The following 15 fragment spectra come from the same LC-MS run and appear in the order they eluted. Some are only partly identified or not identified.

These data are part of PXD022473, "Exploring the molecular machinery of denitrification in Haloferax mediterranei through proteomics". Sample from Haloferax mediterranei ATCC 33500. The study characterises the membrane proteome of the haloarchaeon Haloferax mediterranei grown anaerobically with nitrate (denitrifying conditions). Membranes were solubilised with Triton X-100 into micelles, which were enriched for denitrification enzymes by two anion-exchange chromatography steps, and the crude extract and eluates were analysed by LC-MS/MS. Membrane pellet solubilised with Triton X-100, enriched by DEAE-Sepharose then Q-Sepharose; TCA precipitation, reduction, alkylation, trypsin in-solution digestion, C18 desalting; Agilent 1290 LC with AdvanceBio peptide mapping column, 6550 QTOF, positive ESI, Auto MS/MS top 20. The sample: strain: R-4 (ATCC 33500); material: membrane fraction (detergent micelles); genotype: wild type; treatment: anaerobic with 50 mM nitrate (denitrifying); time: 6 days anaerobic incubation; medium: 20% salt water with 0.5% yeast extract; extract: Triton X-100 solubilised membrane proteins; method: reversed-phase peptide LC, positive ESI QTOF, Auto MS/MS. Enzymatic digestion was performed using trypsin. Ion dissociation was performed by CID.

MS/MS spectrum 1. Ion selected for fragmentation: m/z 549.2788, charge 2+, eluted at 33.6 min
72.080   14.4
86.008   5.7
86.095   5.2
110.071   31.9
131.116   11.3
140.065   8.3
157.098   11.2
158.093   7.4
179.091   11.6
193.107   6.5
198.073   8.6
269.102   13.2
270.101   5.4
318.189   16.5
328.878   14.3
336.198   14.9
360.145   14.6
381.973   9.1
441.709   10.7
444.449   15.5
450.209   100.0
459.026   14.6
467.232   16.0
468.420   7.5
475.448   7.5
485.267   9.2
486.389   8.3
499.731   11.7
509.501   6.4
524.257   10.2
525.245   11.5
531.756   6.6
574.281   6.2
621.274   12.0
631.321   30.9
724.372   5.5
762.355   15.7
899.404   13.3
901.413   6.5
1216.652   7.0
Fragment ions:
y6 574.281
y7 631.321
y8 762.355
y9 899.404
y9²⁺ 450.209
b3 336.198
b4 467.232
b5 524.257
y1-NH3 158.093
b3-H2O 318.189
internal HM 269.102
immonium V 72.080
immonium H 110.071
Possible peptides:
* VVHMGVGEGGR [80%]
* another sequence or form [20%]
Neutral mass: 1096.543 Da

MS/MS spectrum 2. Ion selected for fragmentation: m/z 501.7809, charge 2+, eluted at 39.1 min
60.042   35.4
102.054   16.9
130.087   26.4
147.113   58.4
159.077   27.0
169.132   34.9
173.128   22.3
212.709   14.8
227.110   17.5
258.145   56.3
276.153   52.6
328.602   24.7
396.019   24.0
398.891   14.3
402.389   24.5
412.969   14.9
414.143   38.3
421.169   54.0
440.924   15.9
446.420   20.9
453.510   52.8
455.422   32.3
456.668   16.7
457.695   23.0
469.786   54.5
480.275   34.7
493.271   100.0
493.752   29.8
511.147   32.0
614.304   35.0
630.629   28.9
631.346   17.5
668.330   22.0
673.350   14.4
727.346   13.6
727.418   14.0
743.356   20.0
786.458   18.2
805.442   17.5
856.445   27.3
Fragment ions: nothing assigned
Possible peptides: not identified
Neutral mass: 1001.547 Da

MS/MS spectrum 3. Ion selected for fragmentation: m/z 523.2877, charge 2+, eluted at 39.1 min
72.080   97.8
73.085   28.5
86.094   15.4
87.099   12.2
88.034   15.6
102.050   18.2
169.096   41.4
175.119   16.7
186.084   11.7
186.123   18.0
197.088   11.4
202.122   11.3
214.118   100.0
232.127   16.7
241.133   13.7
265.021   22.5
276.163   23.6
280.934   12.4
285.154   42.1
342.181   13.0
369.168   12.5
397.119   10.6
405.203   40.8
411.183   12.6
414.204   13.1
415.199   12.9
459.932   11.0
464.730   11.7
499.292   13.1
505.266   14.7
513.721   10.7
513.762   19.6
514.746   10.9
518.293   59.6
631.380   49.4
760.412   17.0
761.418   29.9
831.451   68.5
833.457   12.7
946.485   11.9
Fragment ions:
y1 175.119
y2 276.163
y3 405.203
y4 518.293
y5 631.380
y6 760.412
y7 831.451
b2 214.118
b3 285.154
b4 414.204
a2 186.123
immonium V 72.080
immonium L/I 86.094
y6 M+1 761.418
Possible peptides:
* VNAELIETR picked at isotope +1 [99%]
Modifications: none
Neutral mass: 1044.561 Da (M+1 peak)

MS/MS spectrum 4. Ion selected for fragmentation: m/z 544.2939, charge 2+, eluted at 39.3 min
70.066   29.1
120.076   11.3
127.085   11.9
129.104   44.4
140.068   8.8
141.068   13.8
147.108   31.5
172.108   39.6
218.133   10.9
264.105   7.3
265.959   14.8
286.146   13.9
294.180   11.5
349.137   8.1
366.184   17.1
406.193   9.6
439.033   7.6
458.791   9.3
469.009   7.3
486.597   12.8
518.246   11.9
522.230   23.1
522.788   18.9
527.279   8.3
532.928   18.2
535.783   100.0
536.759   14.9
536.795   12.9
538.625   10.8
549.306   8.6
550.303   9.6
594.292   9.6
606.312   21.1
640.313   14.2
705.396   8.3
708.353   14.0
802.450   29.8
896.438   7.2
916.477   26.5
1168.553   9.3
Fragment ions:
y2 294.180
y5 549.306
y7 705.396
y8 802.450
y9 916.477
b1 172.108
b2 286.146
y1-H2O 129.104
b3-NH3 366.184
precursor-NH3²⁺ 535.783
immonium P 70.066
Possible peptides:
* (carb)-KNPVGTGPFK [50%]
* K(carb)NPVGTGPFK [35%]
The doubt is over which residue is modified.
Neutral mass: 1086.573 Da

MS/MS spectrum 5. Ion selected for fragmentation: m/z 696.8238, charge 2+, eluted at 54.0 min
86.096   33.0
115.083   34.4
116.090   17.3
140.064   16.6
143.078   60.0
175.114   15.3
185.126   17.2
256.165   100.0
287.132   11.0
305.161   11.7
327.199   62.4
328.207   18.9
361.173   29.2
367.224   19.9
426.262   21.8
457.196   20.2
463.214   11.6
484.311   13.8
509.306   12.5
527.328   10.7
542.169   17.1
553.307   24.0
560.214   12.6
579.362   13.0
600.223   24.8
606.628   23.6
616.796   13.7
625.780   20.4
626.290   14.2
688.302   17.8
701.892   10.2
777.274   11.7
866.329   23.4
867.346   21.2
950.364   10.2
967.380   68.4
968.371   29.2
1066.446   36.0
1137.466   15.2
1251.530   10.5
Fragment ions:
y7 866.329
y8 967.380
y9 1066.446
y10 1137.466
y11²⁺ 625.780
b2 256.165
b3 327.199
b5 527.328
y2-NH3 287.132
y8-NH3 950.364
b5-H2O 509.306
precursor-NH3²⁺ 688.302
internal IA 185.126
immonium L/I 86.096
Possible peptides:
* (carb)-VIAVTC(cam)EDTGER [40%]
* another sequence or form [60%]
Neutral mass: 1391.633 Da

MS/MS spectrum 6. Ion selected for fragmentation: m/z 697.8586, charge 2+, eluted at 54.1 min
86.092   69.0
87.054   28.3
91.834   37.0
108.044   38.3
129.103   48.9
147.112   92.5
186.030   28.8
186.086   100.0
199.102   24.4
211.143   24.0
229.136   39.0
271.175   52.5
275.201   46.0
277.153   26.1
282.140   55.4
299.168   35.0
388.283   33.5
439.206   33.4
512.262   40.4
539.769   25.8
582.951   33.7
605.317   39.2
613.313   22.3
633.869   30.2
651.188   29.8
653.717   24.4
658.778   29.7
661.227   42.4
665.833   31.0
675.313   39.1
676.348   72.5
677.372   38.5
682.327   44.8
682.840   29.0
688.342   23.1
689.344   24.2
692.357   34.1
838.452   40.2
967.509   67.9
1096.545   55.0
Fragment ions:
y1 147.112
y2 275.201
y3 388.283
y7 838.452
y8 967.509
y9 1096.545
y10²⁺ 605.317
b2 186.086
b3 299.168
y9-H2O²⁺ 539.769
a1 87.054
a3 271.175
precursor-NH3²⁺ 689.344
Possible peptides:
* (carb)-AAIEEYGTELKK [30%]
* another sequence or form [70%]
Neutral mass: 1393.703 Da

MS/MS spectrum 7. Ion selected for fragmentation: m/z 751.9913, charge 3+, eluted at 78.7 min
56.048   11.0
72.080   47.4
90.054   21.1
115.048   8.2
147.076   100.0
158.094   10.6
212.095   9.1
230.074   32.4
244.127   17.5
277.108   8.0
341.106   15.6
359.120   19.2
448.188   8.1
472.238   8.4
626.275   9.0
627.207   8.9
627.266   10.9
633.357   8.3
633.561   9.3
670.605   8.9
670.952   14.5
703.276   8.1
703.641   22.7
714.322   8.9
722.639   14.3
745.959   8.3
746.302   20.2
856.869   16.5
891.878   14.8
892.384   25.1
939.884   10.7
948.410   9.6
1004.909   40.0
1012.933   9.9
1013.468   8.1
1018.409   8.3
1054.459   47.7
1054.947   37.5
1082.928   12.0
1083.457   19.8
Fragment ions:
y1 90.054
y2 147.076
y16²⁺ 891.878
y17²⁺ 948.410
y18²⁺ 1012.933
b2 115.048
b3 230.074
b4 359.120
b18²⁺ 1004.909
b19²⁺ 1054.459
y7-H2O 714.322
b4-H2O 341.106
precursor-NH3³⁺ 746.302
immonium V 72.080
y16²⁺ M+1 892.384
Possible peptides:
* GGDELAELGELDEREEVEVGA and a calcium ion in place of two protons (+37.947 Da), position not fixed by the fragments [40%]
* another sequence or form [60%]
Neutral mass: 2252.952 Da

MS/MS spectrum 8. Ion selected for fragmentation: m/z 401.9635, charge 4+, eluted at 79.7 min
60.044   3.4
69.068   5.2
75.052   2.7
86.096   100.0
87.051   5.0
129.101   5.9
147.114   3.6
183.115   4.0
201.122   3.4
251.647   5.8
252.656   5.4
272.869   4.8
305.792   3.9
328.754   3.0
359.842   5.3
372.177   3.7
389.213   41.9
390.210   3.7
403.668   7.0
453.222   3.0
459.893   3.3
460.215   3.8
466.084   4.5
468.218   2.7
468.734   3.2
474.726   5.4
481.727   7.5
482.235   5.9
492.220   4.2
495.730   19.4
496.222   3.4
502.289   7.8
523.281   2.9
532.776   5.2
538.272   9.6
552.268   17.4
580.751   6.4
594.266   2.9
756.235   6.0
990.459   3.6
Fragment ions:
y1 147.114
y4 389.213
y5 502.289
b9 990.459
y1-H2O 129.101
y10-H2O²⁺ 523.281
internal SL 201.122
immonium S 60.044
immonium L/I 86.096
Possible peptides:
* LNSLNPELAILGGQK plus a calcium ion in place of two protons (+37.947 Da), site not determined [40%]
* another sequence or form [60%]
Neutral mass: 1603.825 Da

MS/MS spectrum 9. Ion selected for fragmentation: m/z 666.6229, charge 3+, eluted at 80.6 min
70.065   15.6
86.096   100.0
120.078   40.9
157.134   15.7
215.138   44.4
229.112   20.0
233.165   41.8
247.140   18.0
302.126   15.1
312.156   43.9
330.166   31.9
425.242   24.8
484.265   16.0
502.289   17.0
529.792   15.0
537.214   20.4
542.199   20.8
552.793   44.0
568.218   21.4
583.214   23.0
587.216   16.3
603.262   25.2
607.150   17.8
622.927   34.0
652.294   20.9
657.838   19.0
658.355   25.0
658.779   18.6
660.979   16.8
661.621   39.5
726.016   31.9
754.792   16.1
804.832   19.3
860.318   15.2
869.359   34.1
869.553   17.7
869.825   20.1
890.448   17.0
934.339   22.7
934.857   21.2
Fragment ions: nothing assigned
Possible peptides: not identified
Neutral mass: 1996.847 Da

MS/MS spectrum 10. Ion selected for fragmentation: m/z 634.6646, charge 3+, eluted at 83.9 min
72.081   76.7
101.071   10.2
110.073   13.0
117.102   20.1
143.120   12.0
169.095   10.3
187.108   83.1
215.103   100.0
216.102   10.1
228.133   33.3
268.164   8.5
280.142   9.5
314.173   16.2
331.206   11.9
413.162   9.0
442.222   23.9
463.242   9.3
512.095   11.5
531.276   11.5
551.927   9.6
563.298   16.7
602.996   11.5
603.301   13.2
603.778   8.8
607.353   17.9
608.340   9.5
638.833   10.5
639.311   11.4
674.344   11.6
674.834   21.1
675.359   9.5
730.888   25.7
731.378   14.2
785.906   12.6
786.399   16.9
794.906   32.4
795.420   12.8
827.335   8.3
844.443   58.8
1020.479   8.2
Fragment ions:
y3 331.206
y5 607.353
y10²⁺ 603.301
y11²⁺ 638.833
y12²⁺ 674.344
y13²⁺ 730.888
y14²⁺ 794.906
y15²⁺ 844.443
y15³⁺ 563.298
b2 215.103
b3 314.173
b4 442.222
b14²⁺ 786.399
b6-H2O 608.340
b12-H2O²⁺ 639.311
a2 187.108
internal VQ 228.133
internal AAH 280.142
immonium V 72.081
immonium Q 101.071
immonium H 110.073
Possible peptides:
* DVVQLAAHN(deam)AFQYIGVR [65%]
* DVVQLAAHNAFQ(deam)YIGVR [25%]
The doubt is over which residue is modified.
Neutral mass: 1900.972 Da

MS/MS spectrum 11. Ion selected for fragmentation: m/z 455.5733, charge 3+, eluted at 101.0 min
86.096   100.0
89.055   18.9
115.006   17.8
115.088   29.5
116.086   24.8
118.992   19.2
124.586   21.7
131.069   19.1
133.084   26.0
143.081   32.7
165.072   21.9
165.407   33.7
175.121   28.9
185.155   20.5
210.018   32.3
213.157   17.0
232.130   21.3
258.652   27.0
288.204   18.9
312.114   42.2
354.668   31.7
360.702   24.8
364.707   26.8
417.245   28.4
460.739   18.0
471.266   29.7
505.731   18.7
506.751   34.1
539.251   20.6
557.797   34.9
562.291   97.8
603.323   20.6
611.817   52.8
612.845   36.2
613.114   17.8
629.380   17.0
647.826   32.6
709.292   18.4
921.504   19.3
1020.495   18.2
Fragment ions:
y1 175.121
y2 288.204
y3 417.245
y9²⁺ 562.291
y10²⁺ 611.817
b2 143.081
a2 115.088
immonium L/I 86.096
Possible peptides:
* AAVLDDILVELR, carrying a calcium ion in place of two protons (+37.947 Da) at an undetermined site [35%]
* another sequence or form [65%]
Neutral mass: 1363.698 Da

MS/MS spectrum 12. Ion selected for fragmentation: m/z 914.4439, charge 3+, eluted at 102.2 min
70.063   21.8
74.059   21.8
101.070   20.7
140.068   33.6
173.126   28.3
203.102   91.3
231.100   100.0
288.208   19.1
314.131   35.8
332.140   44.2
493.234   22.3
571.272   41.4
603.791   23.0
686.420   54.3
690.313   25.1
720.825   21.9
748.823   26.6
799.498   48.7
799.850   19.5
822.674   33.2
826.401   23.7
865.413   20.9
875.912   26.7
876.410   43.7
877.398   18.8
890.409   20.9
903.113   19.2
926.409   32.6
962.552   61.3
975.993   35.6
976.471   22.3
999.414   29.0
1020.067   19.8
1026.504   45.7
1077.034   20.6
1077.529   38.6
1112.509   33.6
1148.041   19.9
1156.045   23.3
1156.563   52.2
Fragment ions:
y2 288.208
y6 686.420
y7 799.498
y8 962.552
y14²⁺ 875.912
y16²⁺ 975.993
y17²⁺ 1026.504
y18²⁺ 1077.034
y20²⁺ 1156.045
b2 231.100
b3 332.140
b3-H2O 314.131
b6-H2O 571.272
a1 74.059
a2 203.102
immonium P 70.063
y14²⁺ M+1 876.410
y18²⁺ M+1 1077.529
Possible peptides:
* TETVSATTTVPNDYNYYIDAVLLR + a sodium ion in place of a proton (+21.982 Da) (site open) [40%]
* another sequence or form [60%]
Neutral mass: 2740.310 Da

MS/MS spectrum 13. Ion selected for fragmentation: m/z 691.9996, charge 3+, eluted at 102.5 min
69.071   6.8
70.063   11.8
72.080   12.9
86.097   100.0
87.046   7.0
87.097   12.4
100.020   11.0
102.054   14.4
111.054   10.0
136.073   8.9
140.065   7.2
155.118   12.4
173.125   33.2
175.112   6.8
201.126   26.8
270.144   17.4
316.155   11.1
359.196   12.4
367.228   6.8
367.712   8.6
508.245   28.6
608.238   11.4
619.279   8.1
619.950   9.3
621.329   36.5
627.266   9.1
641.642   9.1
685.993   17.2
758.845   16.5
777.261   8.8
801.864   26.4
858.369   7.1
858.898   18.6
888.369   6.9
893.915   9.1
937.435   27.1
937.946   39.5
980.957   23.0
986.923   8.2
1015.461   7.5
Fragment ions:
y4 508.245
y5 621.329
y6²⁺ 367.712
y14²⁺ 801.864
y16²⁺ 893.915
y17²⁺ 937.435
y18²⁺ 980.957
b2 201.126
b4 359.196
b3-H2O 270.144
a2 173.125
precursor-H2O³⁺ 685.993
immonium L/I 86.097
immonium E 102.054
Possible peptides:
* LSSALSDLEEADSLIGFER with a sodium ion in place of a proton (+21.982 Da) (unlocalised) [40%]
* another sequence or form [60%]
Neutral mass: 2072.977 Da

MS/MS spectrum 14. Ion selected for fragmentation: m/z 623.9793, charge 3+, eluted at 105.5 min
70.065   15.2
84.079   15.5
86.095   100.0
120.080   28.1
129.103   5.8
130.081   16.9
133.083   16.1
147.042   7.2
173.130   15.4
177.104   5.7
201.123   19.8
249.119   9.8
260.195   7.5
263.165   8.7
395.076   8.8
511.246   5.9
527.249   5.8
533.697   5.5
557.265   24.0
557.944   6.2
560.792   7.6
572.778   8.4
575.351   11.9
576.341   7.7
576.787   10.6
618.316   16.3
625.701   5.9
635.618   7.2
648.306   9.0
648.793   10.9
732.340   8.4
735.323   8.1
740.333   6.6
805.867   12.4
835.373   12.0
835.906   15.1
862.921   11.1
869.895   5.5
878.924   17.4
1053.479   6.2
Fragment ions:
y2 260.195
y5 575.351
y9 1053.479
y9²⁺ 527.249
y15²⁺ 878.924
b2 201.123
y1-H2O 129.103
a2 173.130
immonium P 70.065
immonium K-NH3 84.079
immonium L/I 86.095
immonium F 120.080
Possible peptides:
* LSFEVQLPEVDPAFIK + a calcium ion in place of two protons (+37.947 Da) (site open) [40%]
* another sequence or form [60%]
Neutral mass: 1868.916 Da

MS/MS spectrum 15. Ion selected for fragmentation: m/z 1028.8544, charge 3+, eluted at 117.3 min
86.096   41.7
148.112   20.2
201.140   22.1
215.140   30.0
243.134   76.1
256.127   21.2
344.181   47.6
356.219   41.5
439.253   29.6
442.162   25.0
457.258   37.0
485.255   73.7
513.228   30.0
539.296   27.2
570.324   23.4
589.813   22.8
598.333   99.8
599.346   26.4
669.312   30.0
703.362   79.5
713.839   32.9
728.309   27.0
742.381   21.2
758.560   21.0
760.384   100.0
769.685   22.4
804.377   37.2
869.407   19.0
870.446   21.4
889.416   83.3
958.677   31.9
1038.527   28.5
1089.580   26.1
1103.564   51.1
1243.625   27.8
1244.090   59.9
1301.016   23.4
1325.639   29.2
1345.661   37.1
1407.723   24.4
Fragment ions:
y7 703.362
y8 760.384
y9 889.416
y11 1103.564
y13 1345.661
y24²⁺ 1243.625
b2 243.134
b3 356.219
b4 485.255
b5 598.333
b9 1038.527
b12 1325.639
y8-H2O 742.381
a2 215.140
internal ELT 344.181
immonium L/I 86.096
Possible peptides:
* IEIEIPDEVSAEVSNLELTIEGPN(deam)GSVTK picked at isotope +1 [35%]
* another sequence or form [65%]
Neutral mass: 3083.541 Da (M+1 peak)